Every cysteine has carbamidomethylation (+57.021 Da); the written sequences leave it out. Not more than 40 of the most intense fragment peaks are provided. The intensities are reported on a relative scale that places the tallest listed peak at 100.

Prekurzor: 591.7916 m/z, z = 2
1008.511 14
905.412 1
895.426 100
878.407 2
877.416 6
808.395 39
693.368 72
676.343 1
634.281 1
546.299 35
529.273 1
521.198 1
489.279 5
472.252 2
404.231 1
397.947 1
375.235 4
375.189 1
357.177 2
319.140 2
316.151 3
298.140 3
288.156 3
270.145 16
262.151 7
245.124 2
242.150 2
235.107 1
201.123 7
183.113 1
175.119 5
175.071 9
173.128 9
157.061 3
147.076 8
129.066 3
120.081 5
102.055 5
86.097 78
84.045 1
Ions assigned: 175.119 (y1+ +R) | 262.151 (y2+ +S) | 375.235 (y3+ +I) | 489.279 (y4+ +N) | 546.299 (y5+ +G) | 693.368 (y6+ +F) | 808.395 (y7+ +D) | 895.426 (y8+ +S) | 1008.511 (y9+ +L) | 175.071 (b2+ +SS) | 288.156 (b3+ +L) | 375.189 (b4+ +S) | 245.124 (y2-NH3+) | 472.252 (y4-NH3+) | 529.273 (y5-NH3+) | 676.343 (y6-NH3+) | 877.416 (y8-H2O+) | 878.407 (y8-NH3+) | 157.061 (b2-H2O+) | 270.145 (b3-H2O+) | 357.177 (b4-H2O+) | 147.076 (a2+) | 173.128 (internal SL-CO) | 183.113 (internal SL-H2O) | 201.123 (internal SL) | 298.140 (internal LSD-H2O) | 316.151 (internal LSD) | 319.140 (internal FGN) | 86.097 (immonium L/I) | 120.081 (immonium F)
Top hit: SSLSDFGNISR
Reliability: 0.99
Could also be: none in contention
Chemical formula: C49H79N15O19
Calculated monoisotopic mass: 1181.5677 Da
Share of listed intensity explained: 96%
Bond coverage: 9 of 10
Protein match: Elongation factor 1-beta, putative (A0A3Q0KDY8)

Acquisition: organism=Schistosoma mansoni. Conditions of this sample: material: esophageal fragment; time: adult, 45 days after mouse infection. Digestion was done with trypsin.